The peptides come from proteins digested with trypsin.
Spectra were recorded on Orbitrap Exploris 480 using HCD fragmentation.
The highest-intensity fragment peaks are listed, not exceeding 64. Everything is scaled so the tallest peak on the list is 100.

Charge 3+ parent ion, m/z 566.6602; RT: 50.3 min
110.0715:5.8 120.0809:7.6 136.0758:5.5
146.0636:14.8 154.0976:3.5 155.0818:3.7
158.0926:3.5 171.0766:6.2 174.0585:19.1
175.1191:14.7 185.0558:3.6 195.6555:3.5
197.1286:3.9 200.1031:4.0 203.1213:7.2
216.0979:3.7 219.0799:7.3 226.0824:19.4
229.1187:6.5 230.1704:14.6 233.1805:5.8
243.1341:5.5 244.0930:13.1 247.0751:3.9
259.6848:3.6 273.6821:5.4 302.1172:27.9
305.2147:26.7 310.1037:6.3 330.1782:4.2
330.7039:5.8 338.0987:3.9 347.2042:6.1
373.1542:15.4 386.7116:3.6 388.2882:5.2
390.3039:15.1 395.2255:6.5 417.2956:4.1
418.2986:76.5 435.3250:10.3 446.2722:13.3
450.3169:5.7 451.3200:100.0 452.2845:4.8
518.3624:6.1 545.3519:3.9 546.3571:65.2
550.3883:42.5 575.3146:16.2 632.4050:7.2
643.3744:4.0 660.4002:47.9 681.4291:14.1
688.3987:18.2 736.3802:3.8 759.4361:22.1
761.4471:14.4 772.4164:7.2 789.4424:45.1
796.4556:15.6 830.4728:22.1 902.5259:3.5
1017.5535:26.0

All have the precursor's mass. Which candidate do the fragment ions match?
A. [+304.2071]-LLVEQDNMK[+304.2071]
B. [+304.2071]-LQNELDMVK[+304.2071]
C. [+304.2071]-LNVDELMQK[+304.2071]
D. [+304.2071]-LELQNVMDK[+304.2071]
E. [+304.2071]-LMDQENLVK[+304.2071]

Result: B, [+304.2071]-LQNELDMVK[+304.2071]. Matched fragment ions of the b and y series: 2 for A, 10 for B, 2 for C, 4 for D and 4 for E.

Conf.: secure
Fragment assignments: {"216.0979": "internal NE-CO", "219.0799": "internal DM-CO", "226.0824": "internal NE-H2O", "229.1187": "internal LD", "243.1341": "internal EL", "244.0930": "internal NE", "247.0751": "internal DM", "305.2147": "cleaved tag", "390.3039": "a1", "418.2986": "b1", "446.2722": "y5-H2O^2+", "451.3200": "y1", "518.3624": "a2", "546.3571": "b2", "550.3883": "y2", "632.4050": "a3", "643.3744": "b3-NH3", "660.4002": "b3", "681.4291": "y3", "761.4471": "a4", "772.4164": "b4-NH3", "789.4424": "b4", "796.4556": "y4", "902.5259": "b5", "1017.5535": "b6"}